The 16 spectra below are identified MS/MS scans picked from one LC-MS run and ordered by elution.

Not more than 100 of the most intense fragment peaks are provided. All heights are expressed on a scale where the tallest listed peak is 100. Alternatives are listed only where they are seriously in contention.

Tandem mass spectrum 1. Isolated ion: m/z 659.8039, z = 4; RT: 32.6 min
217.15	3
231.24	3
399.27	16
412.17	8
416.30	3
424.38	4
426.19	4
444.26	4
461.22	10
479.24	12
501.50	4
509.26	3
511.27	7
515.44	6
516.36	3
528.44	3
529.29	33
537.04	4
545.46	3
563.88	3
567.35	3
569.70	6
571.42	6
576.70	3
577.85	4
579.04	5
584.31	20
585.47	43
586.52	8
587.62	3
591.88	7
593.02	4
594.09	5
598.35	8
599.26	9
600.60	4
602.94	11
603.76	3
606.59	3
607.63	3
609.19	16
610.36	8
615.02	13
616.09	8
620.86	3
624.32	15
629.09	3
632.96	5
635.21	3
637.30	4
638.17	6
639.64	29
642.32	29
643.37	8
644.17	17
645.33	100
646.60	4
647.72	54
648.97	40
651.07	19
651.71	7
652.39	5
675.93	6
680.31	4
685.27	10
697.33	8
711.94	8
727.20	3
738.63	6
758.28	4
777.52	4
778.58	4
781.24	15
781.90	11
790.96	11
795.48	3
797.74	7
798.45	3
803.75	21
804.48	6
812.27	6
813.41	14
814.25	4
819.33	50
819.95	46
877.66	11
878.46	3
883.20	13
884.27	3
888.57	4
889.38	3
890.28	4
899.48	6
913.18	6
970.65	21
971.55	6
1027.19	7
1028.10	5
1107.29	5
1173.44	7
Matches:
1. VEHVKEEC[Carbamidomethyl]DRLGPGM[Oxidation]ADIC[Carbamidomethyl]KNY	0.99
Modifications: carbamidomethylation on C8, oxidation on M15 and carbamidomethylation on C19; Bonds covered: 7 of 21; Organism: Homo sapiens
What each peak is: y4 584.31; y5 697.33; y6 812.27; y7 883.20; y14^2+ 813.41; b15^2+ 877.66; b15^3+ 585.47; b16^3+ 609.19; b17^2+ 970.65; b17^3+ 647.72; b18^3+ 685.27; b20^3+ 781.24; b21^3+ 819.33; b14^2+ or y20^3+ 803.75; y7 iso1 884.27

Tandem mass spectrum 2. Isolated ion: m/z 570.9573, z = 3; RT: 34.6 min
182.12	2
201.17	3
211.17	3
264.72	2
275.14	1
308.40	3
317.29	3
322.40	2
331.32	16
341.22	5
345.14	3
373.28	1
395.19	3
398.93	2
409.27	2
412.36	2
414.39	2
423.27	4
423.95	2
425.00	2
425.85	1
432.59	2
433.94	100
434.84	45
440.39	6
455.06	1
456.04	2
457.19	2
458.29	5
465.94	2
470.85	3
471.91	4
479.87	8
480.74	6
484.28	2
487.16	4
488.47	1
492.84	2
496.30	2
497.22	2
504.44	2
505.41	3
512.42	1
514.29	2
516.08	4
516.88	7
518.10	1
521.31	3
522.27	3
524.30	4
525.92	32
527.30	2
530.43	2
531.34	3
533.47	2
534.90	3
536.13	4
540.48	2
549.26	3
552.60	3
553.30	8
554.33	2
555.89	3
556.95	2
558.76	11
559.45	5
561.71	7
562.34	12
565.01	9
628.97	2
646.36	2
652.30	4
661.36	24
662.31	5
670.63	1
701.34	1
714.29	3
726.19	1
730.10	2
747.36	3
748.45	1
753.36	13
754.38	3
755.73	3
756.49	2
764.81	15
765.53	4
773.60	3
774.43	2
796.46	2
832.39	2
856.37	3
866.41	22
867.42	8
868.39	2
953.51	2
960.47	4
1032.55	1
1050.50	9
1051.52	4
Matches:
1. RNKFDPSLTQRDSF	0.99
Modifications: none; Bonds covered: 6 of 13; Organism: Homo sapiens
What each peak is: y4 524.30; y5 652.30; y6 753.36; y7 866.41; y7^2+ 433.94; y9 1050.50; y9^2+ 525.92; b5 661.36; b5^2+ 331.32; b7^2+ 423.27; b8^2+ 479.87; b13^2+ 773.60; b13-18^2+ or b13-17^2+ 764.81; p-18^3+ 565.01; b5 iso1 662.31; y6 iso1 754.38; y7 iso1 867.42; y9 iso1 1051.52

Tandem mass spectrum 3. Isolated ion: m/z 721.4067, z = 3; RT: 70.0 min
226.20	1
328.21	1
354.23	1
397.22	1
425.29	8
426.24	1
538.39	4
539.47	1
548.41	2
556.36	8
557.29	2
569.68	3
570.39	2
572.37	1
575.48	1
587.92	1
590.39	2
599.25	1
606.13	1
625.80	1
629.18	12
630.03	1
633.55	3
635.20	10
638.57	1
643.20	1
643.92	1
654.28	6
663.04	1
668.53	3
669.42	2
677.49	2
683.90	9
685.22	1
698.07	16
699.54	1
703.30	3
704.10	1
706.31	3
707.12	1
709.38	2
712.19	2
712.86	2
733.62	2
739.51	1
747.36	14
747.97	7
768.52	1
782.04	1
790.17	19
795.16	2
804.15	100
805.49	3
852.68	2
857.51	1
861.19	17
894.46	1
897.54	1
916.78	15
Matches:
1. [Gln->pyro-Glu]-QVRANSAGATRAVEVLPKAGAL	0.90
Modifications: cyclisation to pyroglutamate on the N-terminus; Bonds covered: 6 of 21; Organism: Homo sapiens
What each peak is: y6 556.36; b13^2+ 633.55; b14^2+ 698.07; b15^2+ 747.36; b16^2+ 804.15; b18^2+ 916.78; b19^3+ 635.20; y6-18 538.39; b16-18^2+ 795.16; b19-18^3+ 629.18; y6-18 iso1 539.47; y6 iso1 557.29

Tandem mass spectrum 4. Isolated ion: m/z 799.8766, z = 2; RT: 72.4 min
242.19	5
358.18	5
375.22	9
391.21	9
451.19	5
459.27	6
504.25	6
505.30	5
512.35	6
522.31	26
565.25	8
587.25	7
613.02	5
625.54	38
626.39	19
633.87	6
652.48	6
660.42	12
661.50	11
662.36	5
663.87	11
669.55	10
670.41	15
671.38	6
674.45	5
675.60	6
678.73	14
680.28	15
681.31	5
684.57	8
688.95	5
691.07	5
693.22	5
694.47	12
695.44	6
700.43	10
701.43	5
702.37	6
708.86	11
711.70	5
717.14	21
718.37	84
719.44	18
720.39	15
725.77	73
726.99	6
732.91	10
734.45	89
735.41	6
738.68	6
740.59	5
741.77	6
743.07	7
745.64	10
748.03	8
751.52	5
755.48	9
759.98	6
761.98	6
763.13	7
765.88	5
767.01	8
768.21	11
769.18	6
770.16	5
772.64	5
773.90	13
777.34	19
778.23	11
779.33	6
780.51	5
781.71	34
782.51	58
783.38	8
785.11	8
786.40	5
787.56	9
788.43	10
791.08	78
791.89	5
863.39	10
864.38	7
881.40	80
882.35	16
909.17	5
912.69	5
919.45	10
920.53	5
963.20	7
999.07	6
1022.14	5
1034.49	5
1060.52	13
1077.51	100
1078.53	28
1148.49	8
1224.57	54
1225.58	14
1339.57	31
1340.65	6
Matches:
1. VHDVNDNSPVFDQL	0.99
Modifications: none; Bonds covered: 8 of 13; Organism: Homo sapiens
What each peak is: y3 375.22; y4 522.31; y6 718.37; y8 919.45; y9 1034.49; y10 1148.49; b4 451.19; b5 565.25; b6 680.28; b8 881.40; b10 1077.51; b11 1224.57; b12 1339.57; b12^2+ 670.41; b13^2+ 734.45; y2-18 242.19; y3-17 358.18; y4-18 504.25; y6-18 700.43; y7-17 788.43; b7-17 777.34; b8-18 863.39; b10-17 1060.52; p-18^2+ 791.08; b6 iso1 681.31; y6 iso1 719.44; b7-17 iso1 778.23; b8 iso1 882.35; y8 iso1 920.53; b10 iso1 1078.53; b11 iso1 1225.58; b12 iso1 1340.65

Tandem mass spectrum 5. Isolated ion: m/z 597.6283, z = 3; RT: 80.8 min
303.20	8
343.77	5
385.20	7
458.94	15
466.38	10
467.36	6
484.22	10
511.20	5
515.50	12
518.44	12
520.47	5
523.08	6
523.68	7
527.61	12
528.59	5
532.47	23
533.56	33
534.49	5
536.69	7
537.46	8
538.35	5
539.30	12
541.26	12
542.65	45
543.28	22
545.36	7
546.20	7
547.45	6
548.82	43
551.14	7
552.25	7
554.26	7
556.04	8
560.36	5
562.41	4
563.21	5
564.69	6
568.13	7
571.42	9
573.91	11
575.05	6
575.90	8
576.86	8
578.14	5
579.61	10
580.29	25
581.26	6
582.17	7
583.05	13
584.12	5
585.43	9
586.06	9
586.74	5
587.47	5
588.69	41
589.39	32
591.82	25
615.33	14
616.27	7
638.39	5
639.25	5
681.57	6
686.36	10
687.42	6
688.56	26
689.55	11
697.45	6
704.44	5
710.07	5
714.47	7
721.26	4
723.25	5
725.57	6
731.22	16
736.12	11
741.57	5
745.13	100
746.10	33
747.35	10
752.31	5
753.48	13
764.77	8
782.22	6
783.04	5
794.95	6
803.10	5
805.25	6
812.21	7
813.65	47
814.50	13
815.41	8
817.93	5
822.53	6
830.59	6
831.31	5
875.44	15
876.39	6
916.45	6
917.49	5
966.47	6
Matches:
1. RLDVMMETENRLHF	0.99
Modifications: none; Bonds covered: 8 of 13; Organism: Homo sapiens
What each peak is: y2 303.20; y5 686.36; y7 916.45; y7^2+ 458.94; y9^2+ 588.69; b3 385.20; b4 484.22; b5 615.33; b7 875.44; b11^2+ 688.56; b12^2+ 745.13; b13^2+ 813.65; b13^3+ 542.65; b4-18 466.38; p-18^3+ 591.82; b5 iso1 616.27; b7 iso1 876.39

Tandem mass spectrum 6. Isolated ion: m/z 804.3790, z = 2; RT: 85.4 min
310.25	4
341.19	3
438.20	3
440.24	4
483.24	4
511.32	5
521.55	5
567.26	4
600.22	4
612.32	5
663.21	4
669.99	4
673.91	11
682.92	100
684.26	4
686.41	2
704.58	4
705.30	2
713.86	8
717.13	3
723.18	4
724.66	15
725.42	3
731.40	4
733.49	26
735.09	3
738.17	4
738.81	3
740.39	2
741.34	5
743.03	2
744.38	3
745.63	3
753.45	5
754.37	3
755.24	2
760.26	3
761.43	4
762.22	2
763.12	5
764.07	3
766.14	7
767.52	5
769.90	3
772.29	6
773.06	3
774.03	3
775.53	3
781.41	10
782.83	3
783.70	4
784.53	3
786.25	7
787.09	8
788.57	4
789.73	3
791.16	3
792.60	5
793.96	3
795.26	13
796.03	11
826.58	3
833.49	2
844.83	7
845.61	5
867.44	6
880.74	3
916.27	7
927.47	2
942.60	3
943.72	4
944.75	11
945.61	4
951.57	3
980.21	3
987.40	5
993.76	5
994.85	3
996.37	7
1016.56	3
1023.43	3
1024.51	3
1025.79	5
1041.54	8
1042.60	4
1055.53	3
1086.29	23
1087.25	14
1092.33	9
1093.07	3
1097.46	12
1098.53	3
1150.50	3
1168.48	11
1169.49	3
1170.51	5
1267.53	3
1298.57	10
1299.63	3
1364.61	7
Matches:
1. GWPVATENWEQKY	0.99
Modifications: none; Bonds covered: 10 of 12; Organism: Homo sapiens
What each peak is: y2 310.25; y3 438.20; y4 567.26; y5 753.45; y6 867.44; y7 996.37; y8 1097.46; y9 1168.48; y10 1267.53; y11 1364.61; y11^2+ 682.92; b3 341.19; b4 440.24; b5 511.32; b6 612.32; b7 741.34; b9 1041.54; b10 1170.51; b11 1298.57; y9-18 1150.50; y11-18^2+ 673.91; b9-18 1023.43; a5 483.24; p-18^2+ 795.26; y5 iso1 754.37; b9 iso1 1042.60; y8 iso1 1098.53; y9 iso1 1169.49; b11 iso1 1299.63

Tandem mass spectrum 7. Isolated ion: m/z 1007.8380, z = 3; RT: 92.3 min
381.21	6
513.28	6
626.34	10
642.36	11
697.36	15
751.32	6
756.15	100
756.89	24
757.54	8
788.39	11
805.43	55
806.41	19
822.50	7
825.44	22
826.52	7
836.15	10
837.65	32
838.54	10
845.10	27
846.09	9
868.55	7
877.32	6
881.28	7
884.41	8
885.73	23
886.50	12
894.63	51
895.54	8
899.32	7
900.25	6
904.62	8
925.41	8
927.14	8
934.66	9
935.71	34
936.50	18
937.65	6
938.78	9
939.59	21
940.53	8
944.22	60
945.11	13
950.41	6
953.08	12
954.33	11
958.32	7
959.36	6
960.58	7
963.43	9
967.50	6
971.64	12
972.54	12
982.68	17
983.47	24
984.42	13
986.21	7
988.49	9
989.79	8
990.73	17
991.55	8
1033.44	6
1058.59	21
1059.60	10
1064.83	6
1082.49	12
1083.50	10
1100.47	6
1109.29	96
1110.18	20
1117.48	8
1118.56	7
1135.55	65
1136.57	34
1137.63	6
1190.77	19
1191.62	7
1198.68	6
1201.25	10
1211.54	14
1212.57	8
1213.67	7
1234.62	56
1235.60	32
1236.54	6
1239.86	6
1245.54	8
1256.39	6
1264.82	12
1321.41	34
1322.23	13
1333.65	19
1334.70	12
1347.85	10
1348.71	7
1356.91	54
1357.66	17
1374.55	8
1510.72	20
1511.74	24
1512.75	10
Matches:
1. SKVQAQYPGVC[Carbamidomethyl]INNEVVEPSAEQIAKY	0.99
Modifications: carbamidomethylation on C11; Bonds covered: 11 of 26; Organism: Homo sapiens
What each peak is: y3 381.21; y6 751.32; y7 822.50; y10 1135.55; y11 1234.62; y12 1333.65; y17^2+ 982.68; y20^2+ 1109.29; y21^2+ 1190.77; b6 642.36; b7 805.43; b10 1058.59; b15^2+ 845.10; b16^2+ 894.63; b17^2+ 944.22; b23^2+ 1264.82; b24^2+ 1321.41; b25^2+ 1356.91; y9-18 988.49; b7-17 788.39; b8-18 884.41; b25-18^2+ 1347.85; b7 iso1 806.41; b10 iso1 1059.60; y10 iso1 1136.57; y11 iso1 1235.60; y12 iso1 1334.70

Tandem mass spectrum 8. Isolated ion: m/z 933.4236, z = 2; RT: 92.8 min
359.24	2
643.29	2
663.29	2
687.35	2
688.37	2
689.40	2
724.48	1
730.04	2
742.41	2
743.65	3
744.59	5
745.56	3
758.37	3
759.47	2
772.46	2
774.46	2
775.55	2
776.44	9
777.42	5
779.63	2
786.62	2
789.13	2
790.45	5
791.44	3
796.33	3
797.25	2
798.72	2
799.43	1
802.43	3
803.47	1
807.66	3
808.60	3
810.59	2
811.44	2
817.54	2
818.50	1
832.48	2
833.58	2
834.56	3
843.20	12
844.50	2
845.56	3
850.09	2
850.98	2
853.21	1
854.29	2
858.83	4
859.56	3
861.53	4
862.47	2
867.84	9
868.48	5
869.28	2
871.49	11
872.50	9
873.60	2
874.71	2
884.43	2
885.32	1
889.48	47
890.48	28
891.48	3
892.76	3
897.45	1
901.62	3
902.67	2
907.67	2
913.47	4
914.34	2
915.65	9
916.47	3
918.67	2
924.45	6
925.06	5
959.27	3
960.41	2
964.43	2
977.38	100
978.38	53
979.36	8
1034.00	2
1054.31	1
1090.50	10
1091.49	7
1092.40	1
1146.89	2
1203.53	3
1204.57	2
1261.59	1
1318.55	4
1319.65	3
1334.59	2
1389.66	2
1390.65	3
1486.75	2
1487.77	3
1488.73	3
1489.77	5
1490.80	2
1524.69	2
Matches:
1. VFSDVDLIPM[Oxidation]NDHNAY	0.90
Modifications: oxidation on M10; Bonds covered: 5 of 15; Organism: Homo sapiens
What each peak is: y8 977.38; y9 1090.50; y10 1203.53; y11 1318.55; b6 663.29; b7 776.44; b8 889.48; b15^2+ 843.20; b7-18 758.37; b8-18 871.49; a8 861.53; p-18^2+ 924.45; b7-18 iso1 759.47; b7 iso1 777.42; b8 iso1 890.48; y8 iso1 978.38; y9 iso1 1091.49; y10 iso1 1204.57; y11 iso1 1319.65

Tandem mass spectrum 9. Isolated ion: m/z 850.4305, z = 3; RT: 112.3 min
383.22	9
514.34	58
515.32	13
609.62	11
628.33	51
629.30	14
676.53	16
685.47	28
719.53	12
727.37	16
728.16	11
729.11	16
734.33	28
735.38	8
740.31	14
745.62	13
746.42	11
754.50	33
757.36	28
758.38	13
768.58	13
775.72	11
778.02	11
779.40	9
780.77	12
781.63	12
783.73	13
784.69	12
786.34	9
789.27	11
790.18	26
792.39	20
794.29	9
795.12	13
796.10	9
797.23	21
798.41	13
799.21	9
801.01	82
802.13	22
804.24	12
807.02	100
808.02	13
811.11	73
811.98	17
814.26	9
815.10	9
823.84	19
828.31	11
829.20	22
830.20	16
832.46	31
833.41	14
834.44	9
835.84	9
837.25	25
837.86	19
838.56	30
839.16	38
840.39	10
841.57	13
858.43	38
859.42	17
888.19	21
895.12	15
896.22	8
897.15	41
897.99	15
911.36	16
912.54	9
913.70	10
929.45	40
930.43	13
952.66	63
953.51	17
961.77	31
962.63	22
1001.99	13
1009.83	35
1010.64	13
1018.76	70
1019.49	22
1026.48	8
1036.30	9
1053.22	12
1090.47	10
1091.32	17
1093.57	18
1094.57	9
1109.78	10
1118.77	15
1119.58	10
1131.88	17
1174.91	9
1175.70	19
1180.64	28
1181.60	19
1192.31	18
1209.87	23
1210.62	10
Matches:
1. SLIIEALHTDSPDDLATENPERL	0.99
Modifications: none; Bonds covered: 11 of 22; Organism: Homo sapiens
What each peak is: y4 514.34; y5 628.33; y6 757.36; y7 858.43; y8 929.45; y12^2+ 685.47; y13^2+ 729.11; y14^2+ 786.34; y20^2+ 1118.77; b10 1093.57; b11 1180.64; b14^2+ 754.50; b15^2+ 811.11; b17^2+ 897.15; b19^2+ 1018.76; b22^2+ 1209.87; b22^3+ 807.02; b18-18^2+ 952.66; b18^2+ or y17^2+ 961.77; y4 iso1 515.32; y5 iso1 629.30; y6 iso1 758.38; y7 iso1 859.42; y8 iso1 930.43; b10 iso1 1094.57; b11 iso1 1181.60

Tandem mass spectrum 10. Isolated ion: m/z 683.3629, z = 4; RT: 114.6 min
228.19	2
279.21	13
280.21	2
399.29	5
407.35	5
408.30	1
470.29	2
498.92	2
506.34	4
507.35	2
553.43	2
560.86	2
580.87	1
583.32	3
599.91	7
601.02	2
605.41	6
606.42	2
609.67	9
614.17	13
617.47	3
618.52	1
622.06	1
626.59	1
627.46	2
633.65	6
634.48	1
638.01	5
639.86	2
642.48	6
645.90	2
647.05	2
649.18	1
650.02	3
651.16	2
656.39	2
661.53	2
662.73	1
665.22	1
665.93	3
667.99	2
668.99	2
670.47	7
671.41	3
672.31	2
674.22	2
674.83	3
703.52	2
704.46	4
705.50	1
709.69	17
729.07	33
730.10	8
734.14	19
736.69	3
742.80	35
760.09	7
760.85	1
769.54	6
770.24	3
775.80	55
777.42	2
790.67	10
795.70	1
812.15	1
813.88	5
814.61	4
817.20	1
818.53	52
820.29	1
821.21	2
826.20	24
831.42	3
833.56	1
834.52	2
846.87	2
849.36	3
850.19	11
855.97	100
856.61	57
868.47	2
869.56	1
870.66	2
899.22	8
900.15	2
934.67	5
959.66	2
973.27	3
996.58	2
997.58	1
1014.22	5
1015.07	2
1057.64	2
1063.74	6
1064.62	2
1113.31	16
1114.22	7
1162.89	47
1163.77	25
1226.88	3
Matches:
1. RVTTVASHTSDSDVPSGVTEVVVKLF	0.99
Modifications: none; Bonds covered: 10 of 25; Organism: Homo sapiens
What each peak is: y2 279.21; y3 407.35; y4 506.34; y5 605.41; y6 704.46; y8 934.67; y24^3+ 826.20; b14^2+ 729.07; b17^2+ 849.36; b20^2+ 1014.22; b21^2+ 1063.74; b21^3+ 709.69; b22^2+ 1113.31; b22^3+ 742.80; b23^2+ 1162.89; b23^3+ 775.80; b24^2+ 1226.88; b24^3+ 818.53; b25^3+ 855.97; y3 iso1 408.30; y4 iso1 507.35; y5 iso1 606.42; y6 iso1 705.50

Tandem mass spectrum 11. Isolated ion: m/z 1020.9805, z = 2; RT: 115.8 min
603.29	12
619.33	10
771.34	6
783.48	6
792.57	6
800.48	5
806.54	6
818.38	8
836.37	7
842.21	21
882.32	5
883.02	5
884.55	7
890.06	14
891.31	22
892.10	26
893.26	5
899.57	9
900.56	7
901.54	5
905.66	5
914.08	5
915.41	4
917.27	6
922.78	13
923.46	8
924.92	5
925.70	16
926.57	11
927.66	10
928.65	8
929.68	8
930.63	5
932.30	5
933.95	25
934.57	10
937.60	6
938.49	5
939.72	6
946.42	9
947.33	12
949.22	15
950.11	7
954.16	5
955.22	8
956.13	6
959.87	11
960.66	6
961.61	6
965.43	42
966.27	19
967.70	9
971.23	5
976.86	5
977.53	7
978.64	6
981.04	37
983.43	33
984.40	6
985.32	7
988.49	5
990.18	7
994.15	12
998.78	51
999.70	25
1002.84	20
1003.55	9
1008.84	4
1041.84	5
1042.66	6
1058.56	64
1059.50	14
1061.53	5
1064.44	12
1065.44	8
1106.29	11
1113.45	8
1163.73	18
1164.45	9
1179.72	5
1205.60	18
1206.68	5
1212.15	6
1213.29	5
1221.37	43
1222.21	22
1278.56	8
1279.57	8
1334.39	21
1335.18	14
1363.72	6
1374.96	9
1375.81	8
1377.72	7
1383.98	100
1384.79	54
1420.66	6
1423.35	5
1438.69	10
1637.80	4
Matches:
1. DWSTTSGTFPTSAVAQGSQL	0.90
Modifications: none; Bonds covered: 5 of 19; Organism: Homo sapiens
What each peak is: y6 603.29; y11 1058.56; y12 1205.60; y14 1363.72; b8 836.37; b9 983.43; b14 1438.69; b16 1637.80; b8-18 818.38; b9-18 965.43; b14-18 1420.66; b9-18 iso1 966.27; b9 iso1 984.40; y11 iso1 1059.50; y12 iso1 1206.68

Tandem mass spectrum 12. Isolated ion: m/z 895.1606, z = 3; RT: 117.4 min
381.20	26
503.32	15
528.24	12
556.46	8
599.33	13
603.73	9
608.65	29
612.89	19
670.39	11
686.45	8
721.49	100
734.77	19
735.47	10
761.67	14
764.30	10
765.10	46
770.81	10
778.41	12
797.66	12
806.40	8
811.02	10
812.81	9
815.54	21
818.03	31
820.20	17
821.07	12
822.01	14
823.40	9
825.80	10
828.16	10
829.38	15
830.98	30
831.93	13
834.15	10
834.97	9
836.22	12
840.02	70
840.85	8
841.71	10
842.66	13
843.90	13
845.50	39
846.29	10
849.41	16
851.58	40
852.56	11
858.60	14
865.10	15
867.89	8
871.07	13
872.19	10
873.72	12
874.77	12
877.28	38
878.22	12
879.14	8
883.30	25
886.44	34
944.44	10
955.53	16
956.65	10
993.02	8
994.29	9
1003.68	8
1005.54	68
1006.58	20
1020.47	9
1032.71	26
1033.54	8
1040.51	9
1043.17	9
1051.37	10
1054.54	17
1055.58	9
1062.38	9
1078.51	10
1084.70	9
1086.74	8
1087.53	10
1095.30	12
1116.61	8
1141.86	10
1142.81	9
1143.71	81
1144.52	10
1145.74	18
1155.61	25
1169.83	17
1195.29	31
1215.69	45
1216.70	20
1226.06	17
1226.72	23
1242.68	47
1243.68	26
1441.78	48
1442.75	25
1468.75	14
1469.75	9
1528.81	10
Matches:
1. ASGKIAAAGLDVTSPEPLPTNHPLLTL	0.99
Modifications: none; Bonds covered: 13 of 26; Organism: Homo sapiens
What each peak is: y5 556.46; y9 1005.54; y11 1215.69; y13 1441.78; y13^2+ 721.49; y14 1528.81; y14^2+ 765.10; y15^2+ 815.54; y16^2+ 865.10; y20^2+ 1043.17; y21^2+ 1078.51; b7 599.33; b8 670.39; b11 955.53; b12 1054.54; b13 1155.61; b14 1242.68; b16 1468.75; b16^2+ 734.77; b18^2+ 840.02; b24^2+ 1169.83; b25^3+ 818.03; b26^3+ 851.58; y15-18^2+ 806.40; b18-18^2+ 830.98; b6 or b12^2+ 528.24; b10-17 or y24^3+ 823.40; b11 iso1 956.65; y9 iso1 1006.58; b12 iso1 1055.58; y11 iso1 1216.70; b14 iso1 1243.68; y13 iso1 1442.75; b16 iso1 1469.75

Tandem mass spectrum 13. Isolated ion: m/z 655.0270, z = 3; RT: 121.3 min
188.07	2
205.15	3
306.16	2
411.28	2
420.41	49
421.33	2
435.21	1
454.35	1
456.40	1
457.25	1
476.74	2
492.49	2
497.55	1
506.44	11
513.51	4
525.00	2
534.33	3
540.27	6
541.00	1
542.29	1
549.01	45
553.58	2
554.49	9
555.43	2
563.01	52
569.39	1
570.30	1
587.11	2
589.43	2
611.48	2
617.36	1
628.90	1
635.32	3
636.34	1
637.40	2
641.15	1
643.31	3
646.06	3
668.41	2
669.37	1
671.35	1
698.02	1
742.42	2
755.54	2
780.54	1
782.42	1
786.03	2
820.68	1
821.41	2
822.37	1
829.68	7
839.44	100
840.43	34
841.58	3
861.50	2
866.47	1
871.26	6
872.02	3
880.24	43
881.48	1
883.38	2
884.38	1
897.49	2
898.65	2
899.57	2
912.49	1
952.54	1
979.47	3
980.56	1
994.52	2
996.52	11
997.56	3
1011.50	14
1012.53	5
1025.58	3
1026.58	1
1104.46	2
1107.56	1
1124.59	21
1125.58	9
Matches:
1. IKVLDVNDNIPSIHVTW	0.99
Modifications: none; Bonds covered: 5 of 16; Organism: Homo sapiens
What each peak is: y1 205.15; y2 306.16; y6 742.42; y7 839.44; y7^2+ 420.41; b9 1011.50; b9^2+ 506.44; b10 1124.59; b10^2+ 563.01; b15^2+ 829.68; b16^2+ 880.24; y5-18 637.40; y7-18 821.41; b12-18^2+ 646.06; y7-18 iso1 822.37; y7 iso1 840.43; b9 iso1 1012.53; b10 iso1 1125.58

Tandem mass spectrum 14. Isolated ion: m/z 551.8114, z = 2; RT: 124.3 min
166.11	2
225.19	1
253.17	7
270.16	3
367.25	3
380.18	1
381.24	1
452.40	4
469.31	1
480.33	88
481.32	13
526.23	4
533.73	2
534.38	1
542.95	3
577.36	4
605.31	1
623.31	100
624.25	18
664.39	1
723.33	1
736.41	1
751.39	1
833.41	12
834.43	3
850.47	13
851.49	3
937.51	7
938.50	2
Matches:
1. IGVPLPSSVSF	0.99
Modifications: none; Bonds covered: 8 of 10; Organism: Homo sapiens
What each peak is: y1 166.11; y2 253.17; y5 526.23; y6 623.31; y8 833.41; b3 270.16; b4 367.25; b5 480.33; b6 577.36; b7 664.39; b8 751.39; b9 850.47; b10 937.51; y6-18 605.31; a5 452.40; p-18^2+ 542.95; b5 iso1 481.32; y6 iso1 624.25; y8 iso1 834.43; b9 iso1 851.49; b10 iso1 938.50

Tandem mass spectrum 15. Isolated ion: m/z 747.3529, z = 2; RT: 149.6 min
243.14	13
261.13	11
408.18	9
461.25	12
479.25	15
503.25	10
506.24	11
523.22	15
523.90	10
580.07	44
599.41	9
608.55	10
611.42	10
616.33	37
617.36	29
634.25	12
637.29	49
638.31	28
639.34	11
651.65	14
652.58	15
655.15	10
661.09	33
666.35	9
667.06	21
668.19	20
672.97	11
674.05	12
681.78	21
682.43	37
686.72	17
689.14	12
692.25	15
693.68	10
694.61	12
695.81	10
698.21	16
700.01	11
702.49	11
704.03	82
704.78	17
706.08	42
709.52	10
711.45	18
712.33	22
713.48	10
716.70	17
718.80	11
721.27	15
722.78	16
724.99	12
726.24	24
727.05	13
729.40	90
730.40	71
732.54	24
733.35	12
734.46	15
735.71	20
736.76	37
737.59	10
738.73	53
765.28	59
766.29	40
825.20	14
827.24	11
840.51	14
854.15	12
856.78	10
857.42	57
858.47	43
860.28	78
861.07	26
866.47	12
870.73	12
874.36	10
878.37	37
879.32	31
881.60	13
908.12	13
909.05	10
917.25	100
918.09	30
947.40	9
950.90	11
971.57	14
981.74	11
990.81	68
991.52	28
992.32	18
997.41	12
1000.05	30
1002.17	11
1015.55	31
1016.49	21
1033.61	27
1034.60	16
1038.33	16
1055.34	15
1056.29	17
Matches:
1. NMEQLLQSASMEL	0.99
Modifications: none; Bonds covered: 6 of 12; Organism: Homo sapiens
What each peak is: y2 261.13; y4 479.25; y6 637.29; y7 765.28; y8 878.37; y9 991.52; b4 503.25; b5 616.33; b6 729.40; b7 857.42; b9 1015.55; y2-18 243.14; y4-18 461.25; b6-17 712.33; p-18^2+ 738.73; b6-17 iso1 713.48; b9 iso1 1016.49

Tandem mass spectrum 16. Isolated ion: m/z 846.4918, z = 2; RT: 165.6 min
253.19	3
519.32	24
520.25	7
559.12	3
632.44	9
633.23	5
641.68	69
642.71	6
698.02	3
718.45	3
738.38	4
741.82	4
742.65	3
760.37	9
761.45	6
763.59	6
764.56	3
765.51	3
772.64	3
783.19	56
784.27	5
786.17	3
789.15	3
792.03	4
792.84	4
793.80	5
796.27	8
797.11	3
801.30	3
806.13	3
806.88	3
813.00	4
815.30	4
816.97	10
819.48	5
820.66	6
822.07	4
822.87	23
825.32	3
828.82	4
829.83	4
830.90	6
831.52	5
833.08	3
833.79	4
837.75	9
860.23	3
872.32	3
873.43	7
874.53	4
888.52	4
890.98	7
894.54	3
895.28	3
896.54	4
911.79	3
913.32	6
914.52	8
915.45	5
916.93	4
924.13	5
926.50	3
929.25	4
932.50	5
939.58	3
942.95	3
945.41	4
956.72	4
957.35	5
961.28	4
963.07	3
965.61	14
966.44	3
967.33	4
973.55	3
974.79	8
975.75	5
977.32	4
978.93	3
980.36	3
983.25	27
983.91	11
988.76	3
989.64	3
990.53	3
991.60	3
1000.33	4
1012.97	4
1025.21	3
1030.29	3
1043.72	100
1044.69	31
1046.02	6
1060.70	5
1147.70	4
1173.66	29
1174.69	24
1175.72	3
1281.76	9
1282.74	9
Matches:
1. [Gln->pyro-Glu]-QVSLPPLTIQLPKQF	0.99
Modifications: cyclisation to pyroglutamate on the N-terminus; Bonds covered: 6 of 14; Organism: Homo sapiens
What each peak is: y4 519.32; y5 632.44; y6 760.37; y7 873.43; y11 1281.76; y11^2+ 641.68; b7 718.45; b8 819.48; b9 932.50; b10 1060.70; b11 1173.66; b9-18 914.52; b10-17 1043.72; p-18^2+ 837.75; y4 iso1 520.25; y6 iso1 761.45; y7 iso1 874.53; b10-17 iso1 1044.69; b11 iso1 1174.69; y11 iso1 1282.74

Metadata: Material from Homo sapiens was analysed. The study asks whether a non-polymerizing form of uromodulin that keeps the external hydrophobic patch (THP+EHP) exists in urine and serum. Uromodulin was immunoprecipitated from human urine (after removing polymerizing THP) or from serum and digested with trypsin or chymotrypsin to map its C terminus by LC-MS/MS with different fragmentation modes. Recorded for this sample: method: Orbitrap Fusion Lumos, chymotrypsin digest, CID. The peptides come from proteins digested with chymotrypsin. Fragmentation was done with CID. The fragment scans are low resolution (about ±0.5 m/z).